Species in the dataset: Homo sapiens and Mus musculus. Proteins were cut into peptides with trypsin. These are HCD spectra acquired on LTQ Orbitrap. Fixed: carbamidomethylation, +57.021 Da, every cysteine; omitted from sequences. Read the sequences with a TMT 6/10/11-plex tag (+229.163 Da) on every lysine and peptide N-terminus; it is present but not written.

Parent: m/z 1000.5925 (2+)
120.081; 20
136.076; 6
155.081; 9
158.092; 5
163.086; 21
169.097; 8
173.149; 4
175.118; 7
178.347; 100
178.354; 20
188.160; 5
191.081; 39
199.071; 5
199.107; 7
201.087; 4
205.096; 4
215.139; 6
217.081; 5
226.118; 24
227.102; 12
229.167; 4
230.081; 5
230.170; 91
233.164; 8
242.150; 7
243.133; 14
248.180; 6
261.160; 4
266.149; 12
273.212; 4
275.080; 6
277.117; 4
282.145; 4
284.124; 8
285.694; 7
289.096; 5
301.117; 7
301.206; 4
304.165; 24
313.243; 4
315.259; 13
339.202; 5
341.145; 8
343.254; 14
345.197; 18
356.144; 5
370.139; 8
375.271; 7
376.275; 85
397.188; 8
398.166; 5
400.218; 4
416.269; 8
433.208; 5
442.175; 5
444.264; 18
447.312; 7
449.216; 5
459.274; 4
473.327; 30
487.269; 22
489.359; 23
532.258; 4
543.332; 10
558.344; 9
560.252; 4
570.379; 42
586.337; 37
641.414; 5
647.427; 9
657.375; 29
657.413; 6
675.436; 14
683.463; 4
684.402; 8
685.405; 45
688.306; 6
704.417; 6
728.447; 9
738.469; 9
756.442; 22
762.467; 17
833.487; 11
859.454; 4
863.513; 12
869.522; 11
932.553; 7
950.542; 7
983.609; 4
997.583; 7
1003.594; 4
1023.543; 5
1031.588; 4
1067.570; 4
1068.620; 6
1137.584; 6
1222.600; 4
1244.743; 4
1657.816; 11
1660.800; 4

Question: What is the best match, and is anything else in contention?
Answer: DVVNVLQAVGESLAK - 99%

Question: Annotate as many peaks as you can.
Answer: 230.170 = tag ion | 376.275 = y1 | 657.375 = b4 | 756.442 = b5 | 345.197 = b1 | 444.264 = b2 | 869.522 = b6 | 833.487 = y6 | 543.332 = b3 | 647.427 = y4 | 728.447 = a5 | 416.269 = a2 | 932.553 = y7 | 997.583 = b7 | 447.312 = y2 | 1068.620 = b8 | 1003.594 = y8 | 1244.743 = y10

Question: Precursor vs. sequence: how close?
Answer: Expected m/z 1000.5932; deviation -0.7 ppm.

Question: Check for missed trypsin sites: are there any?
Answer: None present.

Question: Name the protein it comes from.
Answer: GRIP and coiled-coil domain-containing protein 2 (GCC2, Q8IWJ2, Homo sapiens), residues 778 to 792.